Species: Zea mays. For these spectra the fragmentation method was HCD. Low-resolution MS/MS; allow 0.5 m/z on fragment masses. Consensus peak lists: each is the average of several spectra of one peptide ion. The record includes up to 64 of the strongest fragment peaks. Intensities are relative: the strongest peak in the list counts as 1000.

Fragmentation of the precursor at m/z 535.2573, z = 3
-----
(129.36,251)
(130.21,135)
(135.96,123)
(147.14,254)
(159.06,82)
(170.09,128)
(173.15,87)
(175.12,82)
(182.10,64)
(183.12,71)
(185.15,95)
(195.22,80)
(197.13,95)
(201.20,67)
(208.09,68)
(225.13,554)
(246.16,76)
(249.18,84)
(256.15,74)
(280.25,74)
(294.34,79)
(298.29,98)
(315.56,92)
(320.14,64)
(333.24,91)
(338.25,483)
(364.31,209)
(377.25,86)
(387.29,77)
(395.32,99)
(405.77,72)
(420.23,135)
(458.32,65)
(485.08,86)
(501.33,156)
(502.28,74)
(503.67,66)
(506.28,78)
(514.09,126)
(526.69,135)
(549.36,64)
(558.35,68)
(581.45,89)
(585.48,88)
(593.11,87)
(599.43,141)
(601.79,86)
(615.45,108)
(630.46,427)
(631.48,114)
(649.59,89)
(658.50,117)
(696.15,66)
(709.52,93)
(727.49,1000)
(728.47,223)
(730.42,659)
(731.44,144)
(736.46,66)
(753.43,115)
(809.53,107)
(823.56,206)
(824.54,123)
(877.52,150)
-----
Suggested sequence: SHLYGGDM[Oxidation]PPLSWK
Confidence in the match: 0.99
Chemical formula: C73H106N18O21S
Calculated mass: 1602.7501 Da
Residues whose order the peaks leave open: S1-H2, P10-L11
Annotation: y1+ = 147.14, Imm-W = 159.06, a2+ = 197.13, b2+ = 225.13, y2+ = 333.24, b3+ = 338.25, y6++ = 364.31, y3+ = 420.23, b4+ = 501.33, b5+ = 558.35, b11++ = 593.11, b6+ = 615.45, y5+ = 630.46, y5+ isotope = 631.48, y6-H2O+ = 709.52, y6+ = 727.49, y6+ isotope = 728.47, b7+ = 730.42, b7+ isotope = 731.44, b8+ = 877.52